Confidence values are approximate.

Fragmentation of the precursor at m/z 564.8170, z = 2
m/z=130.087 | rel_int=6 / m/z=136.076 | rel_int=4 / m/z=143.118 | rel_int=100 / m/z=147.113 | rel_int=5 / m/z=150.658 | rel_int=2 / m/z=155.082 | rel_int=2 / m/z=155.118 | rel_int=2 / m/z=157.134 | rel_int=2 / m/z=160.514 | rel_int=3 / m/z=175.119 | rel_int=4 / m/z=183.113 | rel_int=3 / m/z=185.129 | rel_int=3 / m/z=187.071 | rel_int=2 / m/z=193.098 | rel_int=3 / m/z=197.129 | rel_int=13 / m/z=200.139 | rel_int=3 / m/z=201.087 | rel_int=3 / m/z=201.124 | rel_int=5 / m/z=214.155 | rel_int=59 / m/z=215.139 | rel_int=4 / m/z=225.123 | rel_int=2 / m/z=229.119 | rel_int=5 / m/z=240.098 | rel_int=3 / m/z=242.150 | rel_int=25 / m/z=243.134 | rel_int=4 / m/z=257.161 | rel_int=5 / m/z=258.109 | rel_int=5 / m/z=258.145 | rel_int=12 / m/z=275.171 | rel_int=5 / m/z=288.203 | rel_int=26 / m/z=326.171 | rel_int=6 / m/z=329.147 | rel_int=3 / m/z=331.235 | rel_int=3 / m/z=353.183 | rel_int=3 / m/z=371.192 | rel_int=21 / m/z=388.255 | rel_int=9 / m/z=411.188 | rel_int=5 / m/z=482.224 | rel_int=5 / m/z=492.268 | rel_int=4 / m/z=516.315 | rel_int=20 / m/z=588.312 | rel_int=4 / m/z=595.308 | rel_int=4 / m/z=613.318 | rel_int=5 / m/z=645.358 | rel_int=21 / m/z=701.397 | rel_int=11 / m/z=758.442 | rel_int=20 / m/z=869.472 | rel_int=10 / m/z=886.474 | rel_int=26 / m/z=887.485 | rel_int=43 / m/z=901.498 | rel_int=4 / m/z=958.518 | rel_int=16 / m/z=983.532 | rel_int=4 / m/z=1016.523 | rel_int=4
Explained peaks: 130.087 is y1-NH3 | 143.118 is a1 | 147.113 is y1 | 157.134 is internal AL-CO | 185.129 is internal AL | 187.071 is internal EG | 201.087 is internal AE | 214.155 is a2 | 215.139 is internal EL-CO | 225.123 is internal EL-H2O | 240.098 is internal EGA-H2O | 242.150 is b2 | 243.134 is internal EL | 257.161 is y2-H2O | 258.109 is internal EGA | 258.145 is y2-NH3 | 275.171 is y2 | 353.183 is b3-H2O | 371.192 is b3 | 388.255 is y3 | 516.315 is y5 | 595.308 is b5-H2O | 613.318 is b5 | 645.358 is y6 | 758.442 is y7 | 869.472 is y8-H2O | 887.485 is y8 | 958.518 is y9
Ranked matches:
- [Carbamidomethyl]-LAELEGALQK	likely, 70%
- anything else	long shot, 30%
Precursor neutral mass: 1127.619 Da

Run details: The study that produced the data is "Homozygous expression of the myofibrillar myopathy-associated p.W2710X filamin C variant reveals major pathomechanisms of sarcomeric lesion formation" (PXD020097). Biological source: Mus musculus. Conditions of this sample: material: soleus muscle fiber sarcoplasm, laser-microdissected; extract: tryptic digest. The peptides result from digestion with trypsin. Run on Q Exactive.